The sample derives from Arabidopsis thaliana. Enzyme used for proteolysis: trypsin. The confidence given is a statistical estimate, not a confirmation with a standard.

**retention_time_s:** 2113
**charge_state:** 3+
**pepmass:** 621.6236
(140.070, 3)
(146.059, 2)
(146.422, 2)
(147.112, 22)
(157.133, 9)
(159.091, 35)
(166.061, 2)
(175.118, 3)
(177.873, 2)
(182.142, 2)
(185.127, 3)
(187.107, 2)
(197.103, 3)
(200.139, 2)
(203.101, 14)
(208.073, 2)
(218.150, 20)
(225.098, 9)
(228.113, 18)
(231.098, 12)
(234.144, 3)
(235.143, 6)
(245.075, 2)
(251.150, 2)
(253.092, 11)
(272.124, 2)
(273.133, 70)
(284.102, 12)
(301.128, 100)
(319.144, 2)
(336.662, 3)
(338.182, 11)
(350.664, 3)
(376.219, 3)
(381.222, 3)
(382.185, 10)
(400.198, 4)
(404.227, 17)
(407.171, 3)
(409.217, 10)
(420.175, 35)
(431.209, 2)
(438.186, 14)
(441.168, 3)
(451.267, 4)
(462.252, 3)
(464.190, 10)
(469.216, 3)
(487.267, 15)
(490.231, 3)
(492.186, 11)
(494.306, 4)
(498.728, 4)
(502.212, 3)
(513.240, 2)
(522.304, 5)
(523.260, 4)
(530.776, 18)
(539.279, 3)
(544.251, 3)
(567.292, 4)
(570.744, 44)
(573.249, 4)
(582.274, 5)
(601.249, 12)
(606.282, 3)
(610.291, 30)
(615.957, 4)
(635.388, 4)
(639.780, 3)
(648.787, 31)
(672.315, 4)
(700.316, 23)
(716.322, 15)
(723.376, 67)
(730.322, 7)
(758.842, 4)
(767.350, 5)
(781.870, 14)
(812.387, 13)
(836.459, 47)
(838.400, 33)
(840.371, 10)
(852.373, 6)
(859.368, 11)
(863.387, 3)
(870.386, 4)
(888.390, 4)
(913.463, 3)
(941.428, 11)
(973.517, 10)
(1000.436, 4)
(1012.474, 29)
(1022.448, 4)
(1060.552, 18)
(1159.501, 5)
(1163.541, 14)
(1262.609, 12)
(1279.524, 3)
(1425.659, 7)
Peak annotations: y(1) = 147.112, y(2) = 218.150, y(3) = 404.227, y(4) = 567.292, y(6) = 723.376, y(7) = 838.400, y(10) = 1163.541, y(10)^2 = 582.274, y(11) = 1262.609, y(12) = 1425.659, y(13)^2 = 781.870, b(2) = 301.128, b(3) = 438.186, b(4) = 601.249, b(5) = 700.316, b(5)^2 = 350.664, b(7) = 888.390, b(9)^2 = 570.744, b(11)^2 = 648.787, b(12)^2 = 730.322, y(2)-18 = 200.139, b(3)-18 = 420.175, b(7)-18 = 870.386, b(11)-18^2 = 639.780, a(2) = 273.133, internal VS = 187.107, internal HD-28 = 225.098, internal HD = 253.092, internal DVG = 272.124, internal HYV = 400.198, internal GYW = 407.171, internal STHD = 441.168, internal YHY = 464.190, immonium W = 159.091
Potential peptides: {"HYHYVSTHDVGYWAK": "99%"}
Molecular formula: C88H115N23O23; Cleavages seen: 11 of 14; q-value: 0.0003; Measured neutral mass: 1861.849 Da; Order not shown by the fragments: H1-Y2, S6-T7, V10-G11